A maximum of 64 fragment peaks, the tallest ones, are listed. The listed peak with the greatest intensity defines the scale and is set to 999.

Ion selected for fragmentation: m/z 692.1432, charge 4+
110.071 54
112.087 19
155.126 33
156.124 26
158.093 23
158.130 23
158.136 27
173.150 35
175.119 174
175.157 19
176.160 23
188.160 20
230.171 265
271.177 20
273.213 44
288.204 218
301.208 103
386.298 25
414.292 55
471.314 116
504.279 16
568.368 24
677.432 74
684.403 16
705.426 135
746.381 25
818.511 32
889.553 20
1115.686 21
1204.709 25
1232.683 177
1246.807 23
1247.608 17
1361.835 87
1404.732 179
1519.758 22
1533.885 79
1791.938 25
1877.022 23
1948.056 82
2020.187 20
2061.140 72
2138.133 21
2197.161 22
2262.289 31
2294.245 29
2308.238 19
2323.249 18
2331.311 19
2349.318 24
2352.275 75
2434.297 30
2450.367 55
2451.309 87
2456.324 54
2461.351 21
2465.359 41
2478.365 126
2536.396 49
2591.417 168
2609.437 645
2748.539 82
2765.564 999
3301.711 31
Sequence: (tmt)-AIGPHLAK(tmt)DGDK(tmt)EQNSELR (0.99)
PTMs: a TMT 6/10/11-plex tag on the N-terminus, a TMT 6/10/11-plex tag on K8 and a TMT 6/10/11-plex tag on K12
Formula: C111[13C]12H204N31[15N]3O37
Explained intensity: 70%
Backbone bonds with an ion: 15 of 18
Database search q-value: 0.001
Source protein: Periplakin (PPL, O60437)
Position in protein: 177-195
Precursor neutral mass: 2764.544 Da
Explained peaks:
110.071 54 Imm-H
112.087 19 Imm-R-NH3
155.126 33 unknown
156.124 26 unknown
158.093 23 y1-NH3
158.130 23 unknown
158.136 27 unknown
173.150 35 unknown
175.119 174 y1
175.157 19 unknown
176.160 23 unknown
188.160 20 unknown
230.171 265 whole tag
271.177 20 y2-NH3
273.213 44 a1
288.204 218 y2
301.208 103 b1
386.298 25 a2
414.292 55 b2
471.314 116 b3
504.279 16 y4
568.368 24 b4
677.432 74 a5
684.403 16 unknown
705.426 135 b5
746.381 25 y6
818.511 32 b6
889.553 20 b7
1115.686 21 unknown
1204.709 25 unknown
1232.683 177 y8
1246.807 23 b8
1247.608 17 unknown
1361.835 87 b9
1404.732 179 y10
1519.758 22 y11
1533.885 79 b11
1791.938 25 unknown
1877.022 23 y12
1948.056 82 y13
2020.187 20 b13
2061.140 72 y14
2138.133 21 unknown
2197.161 22 unknown
2262.289 31 b15
2294.245 29 unknown
2308.238 19 unknown
2323.249 18 unknown
2331.311 19 b16-H2O
2349.318 24 b16
2352.275 75 y17
2434.297 30 unknown
2450.367 55 a17
2451.309 87 unknown
2456.324 54 unknown
2461.351 21 b17-NH3
2465.359 41 y18
2478.365 126 b17
2536.396 49 unknown
2591.417 168 unknown
2609.437 645 unknown
2748.539 82 unknown
2765.564 999 p
3301.711 31 unknown

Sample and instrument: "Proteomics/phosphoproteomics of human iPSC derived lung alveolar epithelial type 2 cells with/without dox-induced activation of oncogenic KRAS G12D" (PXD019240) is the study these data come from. Species sampled: Homo sapiens. The sample: strain: iPSC line with NKX2-1 GFP and SFTPC tdTomato reporters; material: iPSC-derived alveolar epithelial type 2 cells; genotype: doxycycline-inducible KRAS G12D in AAVS1; extract: whole proteome; tmt mix: doxycycline vs vehicle. enzyme=trypsin. The peptides were measured on Q Exactive HF-X. These are deconvoluted peaks, so an ion of higher charge, the precursor included, can appear at its 1+ m/z.